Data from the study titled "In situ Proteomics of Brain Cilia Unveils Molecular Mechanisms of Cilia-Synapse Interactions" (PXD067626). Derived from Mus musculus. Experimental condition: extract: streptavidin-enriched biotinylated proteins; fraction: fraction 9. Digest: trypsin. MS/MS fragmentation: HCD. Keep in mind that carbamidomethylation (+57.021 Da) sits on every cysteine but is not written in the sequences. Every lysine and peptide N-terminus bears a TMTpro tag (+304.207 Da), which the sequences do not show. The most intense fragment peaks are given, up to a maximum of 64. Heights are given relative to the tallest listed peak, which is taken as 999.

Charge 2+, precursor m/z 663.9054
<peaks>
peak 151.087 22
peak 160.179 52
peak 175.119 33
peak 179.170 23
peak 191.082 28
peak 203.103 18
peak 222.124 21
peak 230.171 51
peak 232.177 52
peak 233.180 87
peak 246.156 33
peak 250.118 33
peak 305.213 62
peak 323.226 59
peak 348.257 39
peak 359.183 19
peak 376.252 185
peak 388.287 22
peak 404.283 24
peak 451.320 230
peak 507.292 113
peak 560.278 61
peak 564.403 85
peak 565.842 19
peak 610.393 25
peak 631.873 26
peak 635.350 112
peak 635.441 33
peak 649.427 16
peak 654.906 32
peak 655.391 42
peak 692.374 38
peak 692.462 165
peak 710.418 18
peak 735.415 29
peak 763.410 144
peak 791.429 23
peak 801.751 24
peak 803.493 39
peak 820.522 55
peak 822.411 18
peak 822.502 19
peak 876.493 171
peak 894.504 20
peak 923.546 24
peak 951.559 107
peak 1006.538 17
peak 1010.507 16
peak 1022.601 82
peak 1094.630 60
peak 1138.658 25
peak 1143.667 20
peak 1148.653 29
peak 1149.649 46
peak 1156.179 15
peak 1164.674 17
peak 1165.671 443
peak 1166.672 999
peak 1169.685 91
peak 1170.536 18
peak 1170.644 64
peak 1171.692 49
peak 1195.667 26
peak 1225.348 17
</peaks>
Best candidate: AMQGAIK
Conf.: near certain, 99%
Modifications: only the fixed ones
Elemental formula: C46[13C]14H105N11[15N]4O15S
From protein: Ryanodine receptor 3 (Ryr3, A2AGL3)
Species: Mus musculus
Measured neutral mass: 1325.796 Da
Specificity: one end was not made by the enzyme
Order not shown by the fragments: none
Fragment matches: intact tag at 305.21; a1 at 348.26; b1 at 376.25; y1 at 451.32; b2 at 507.29; y2 at 564.40; b3 at 635.35; y3 at 635.44; p-H2O++ at 654.91; p-NH3++ at 655.39; b4 at 692.37; y4 at 692.46; a5 at 735.42; b5 at 763.41; y5-NH3 at 803.49; y5 at 820.52; b6 at 876.49; y6 at 951.56